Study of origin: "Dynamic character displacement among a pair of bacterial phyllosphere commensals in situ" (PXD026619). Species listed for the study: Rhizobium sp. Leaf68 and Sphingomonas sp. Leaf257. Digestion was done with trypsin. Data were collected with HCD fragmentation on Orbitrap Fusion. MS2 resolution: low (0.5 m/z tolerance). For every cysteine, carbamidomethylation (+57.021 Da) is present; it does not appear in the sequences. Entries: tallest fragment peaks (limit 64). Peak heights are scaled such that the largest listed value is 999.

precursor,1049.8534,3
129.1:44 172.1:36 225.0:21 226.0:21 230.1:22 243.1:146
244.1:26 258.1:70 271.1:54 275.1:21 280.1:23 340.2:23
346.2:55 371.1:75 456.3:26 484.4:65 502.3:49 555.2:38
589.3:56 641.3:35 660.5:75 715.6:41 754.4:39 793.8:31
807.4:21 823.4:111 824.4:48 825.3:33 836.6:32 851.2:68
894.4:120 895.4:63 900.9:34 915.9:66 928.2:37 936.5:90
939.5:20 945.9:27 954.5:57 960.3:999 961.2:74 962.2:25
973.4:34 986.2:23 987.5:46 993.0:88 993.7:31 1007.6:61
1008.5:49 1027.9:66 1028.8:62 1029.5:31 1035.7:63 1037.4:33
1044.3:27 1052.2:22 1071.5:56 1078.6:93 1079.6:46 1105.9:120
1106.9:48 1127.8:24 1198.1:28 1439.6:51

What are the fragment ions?
346.2 [y4], 502.3 [y6 +GV], 589.3 [y7 +S], 823.4 [y9 +YA], 894.4 [y10 +A], 1007.6 [y11 +L], 1078.6 [y12 +A], 1105.9 [y23(2+)], 993.0 [y30(3+)], 172.1 [b3 +GGG], 271.1 [b4 +V], 641.3 [b7 +PCL], 754.4 [b8 +I], 1035.7 [b21(2+)], 1127.8 [b23(2+) +AL], 484.4 [y6-H2O], 807.4 [b9-H2O], 243.1 [a4], 340.2 [a5], 895.4 [y10+i], 1008.5 [y11+i], 1079.6 [y12+i]

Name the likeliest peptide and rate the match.
GGGVPCLIAIHQDASGNAHDVALAYASGVGGGR
Posterior probability: 0.99
Lower-ranked matches: -

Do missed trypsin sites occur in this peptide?
Zero missed sites.

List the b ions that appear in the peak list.
b3, b4, b7, b8, b21 and b23.

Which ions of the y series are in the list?
y4, y6, y7, y9, y10, y11, y12, y23 and y30.